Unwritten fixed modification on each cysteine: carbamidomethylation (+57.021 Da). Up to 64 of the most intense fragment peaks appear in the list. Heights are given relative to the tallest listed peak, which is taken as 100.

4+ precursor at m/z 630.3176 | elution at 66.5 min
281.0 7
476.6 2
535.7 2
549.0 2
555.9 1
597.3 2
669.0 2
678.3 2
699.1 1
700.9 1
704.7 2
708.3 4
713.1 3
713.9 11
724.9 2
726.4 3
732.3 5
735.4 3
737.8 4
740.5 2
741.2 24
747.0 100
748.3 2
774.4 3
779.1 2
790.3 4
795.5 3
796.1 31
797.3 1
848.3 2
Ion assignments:
281.0	y2 +FD
747.0	b21+++
796.1	b22+++ +F
741.2	b21-NH3+++ or b21-H2O+++
Sequence: TERLVGDAAKNQAAMNPRNTVFD
Confidence: fairly high
Not ruled out: none in contention
Calculated mass: 2517.2394 Da
Precursor mass error: +0.7 ppm
Matched intensity: 70%
Bonds covered: 2 of 22
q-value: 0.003
Source protein: Ribosome-associated molecular chaperone sks2 (sks2, Q10284)
Residues: 49-71
Order taken from the database: T1-V21

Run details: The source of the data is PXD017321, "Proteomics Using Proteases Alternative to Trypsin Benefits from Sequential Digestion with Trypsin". The sample derives from Schizosaccharomyces pombe OY26. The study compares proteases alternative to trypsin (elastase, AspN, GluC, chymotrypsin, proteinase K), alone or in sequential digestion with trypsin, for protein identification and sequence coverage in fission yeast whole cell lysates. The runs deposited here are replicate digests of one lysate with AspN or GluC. Sample conditions: strain: oy26; material: whole cell lysate; extract: in-gel digest with GluC. Proteolytic enzyme: Glu-C. Data were collected with CID fragmentation on LTQ Orbitrap Elite. Low-resolution MS/MS; allow 0.5 m/z on fragment masses.